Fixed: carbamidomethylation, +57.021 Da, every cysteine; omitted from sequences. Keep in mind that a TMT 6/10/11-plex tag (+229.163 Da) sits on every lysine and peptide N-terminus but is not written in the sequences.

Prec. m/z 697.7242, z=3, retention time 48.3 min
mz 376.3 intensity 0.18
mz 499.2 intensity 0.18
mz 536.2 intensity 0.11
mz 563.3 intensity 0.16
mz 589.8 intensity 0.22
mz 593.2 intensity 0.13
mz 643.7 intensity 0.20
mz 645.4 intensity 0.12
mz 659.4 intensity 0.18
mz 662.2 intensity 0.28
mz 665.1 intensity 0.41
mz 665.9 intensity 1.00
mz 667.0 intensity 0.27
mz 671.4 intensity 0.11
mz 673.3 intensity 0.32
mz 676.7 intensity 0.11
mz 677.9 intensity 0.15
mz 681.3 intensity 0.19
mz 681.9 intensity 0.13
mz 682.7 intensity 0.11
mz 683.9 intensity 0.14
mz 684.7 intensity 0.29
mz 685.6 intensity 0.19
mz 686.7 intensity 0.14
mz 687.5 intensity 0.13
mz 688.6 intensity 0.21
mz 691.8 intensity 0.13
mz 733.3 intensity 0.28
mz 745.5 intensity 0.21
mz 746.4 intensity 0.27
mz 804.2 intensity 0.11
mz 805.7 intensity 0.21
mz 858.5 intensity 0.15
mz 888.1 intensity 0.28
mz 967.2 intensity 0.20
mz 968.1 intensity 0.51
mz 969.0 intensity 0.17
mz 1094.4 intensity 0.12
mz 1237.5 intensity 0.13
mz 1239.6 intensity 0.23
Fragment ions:
m/z 376.3: y1
m/z 499.2: b5^2
m/z 536.2: y2
m/z 593.2: b7^2
m/z 673.3: b8^2
m/z 691.8: p-H2O^3
m/z 746.4: y4
m/z 858.5: b11^2
m/z 888.1: y11^2
m/z 1094.4: y7
Best match: SPKPESTCPLCK
Reliability: 99%
Precursor mass error: +1.7 ppm; Explained intensity: 22%; Backbone bonds with an ion: 6 of 11; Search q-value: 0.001; Residues whose order the peaks leave open: P2-E5, S6-T7, P9-L10

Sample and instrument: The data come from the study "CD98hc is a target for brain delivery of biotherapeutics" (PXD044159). This one is from Homo sapiens. Protease for the digest: trypsin. Recorded with CID fragmentation (instrument: Orbitrap Fusion). The fragment scans are low resolution (about ±0.5 m/z).